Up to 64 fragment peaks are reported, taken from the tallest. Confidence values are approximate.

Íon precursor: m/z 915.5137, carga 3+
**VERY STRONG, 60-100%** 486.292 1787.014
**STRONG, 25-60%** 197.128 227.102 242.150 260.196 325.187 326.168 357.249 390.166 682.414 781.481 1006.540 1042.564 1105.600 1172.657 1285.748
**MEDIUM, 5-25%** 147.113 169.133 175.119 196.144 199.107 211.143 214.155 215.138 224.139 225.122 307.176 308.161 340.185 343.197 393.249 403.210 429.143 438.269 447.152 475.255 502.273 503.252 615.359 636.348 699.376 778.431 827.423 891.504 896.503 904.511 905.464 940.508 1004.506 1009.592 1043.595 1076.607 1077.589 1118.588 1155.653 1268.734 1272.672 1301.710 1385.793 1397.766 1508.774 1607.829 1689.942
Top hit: QLTLPEYLPPHAVIYIDVPVPEIK
Probability correct: 99%
Modifications: none
Calculated mass: 2743.5200 Da
Precursor mass error: -0.3 ppm
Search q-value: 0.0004
Observed mass: 2743.519 Da
Labelled peaks: y1+ at 147.113, internal-VP-CO at 169.133, internal-VP at 197.128, internal-PE-CO at 199.107, internal-LP at 211.143, a2+ at 214.155, internal-LT at 215.138, b2-H2O+ at 224.139, b2-NH3+ at 225.122, internal-PE at 227.102, b2+ at 242.150, y2+ at 260.196, b3-H2O+ at 325.187, b3-NH3+ at 326.168, internal-LPE at 340.185, b3+ at 343.197, internal-PEY at 390.166, internal-VPVP at 393.249, internal-PPHA at 403.210, b4-H2O+ at 438.269, y4+ at 486.292, internal-LPEY at 503.252, internal-PPHAVI at 615.359, b11-H2O++ at 636.348, y6+ at 682.414, b14-NH3++ at 778.431, y7+ at 781.481, b7-H2O+ at 827.423, y8+ at 896.503, b8-H2O+ at 940.508, y9+ at 1009.592, y10+ at 1172.657, b11-NH3+ at 1272.672, y11+ at 1285.748, y15+ at 1689.942, y16+ at 1787.014

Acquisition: The sample comes from Cricetulus griseus. Sample conditions: strain: CHO cells; material: cells; extract: membrane fraction. Protein digestion was performed with trypsin. The mass spectrometer used for acquisition was Q Exactive HF. Note that fragments of known charge are reported as if singly charged.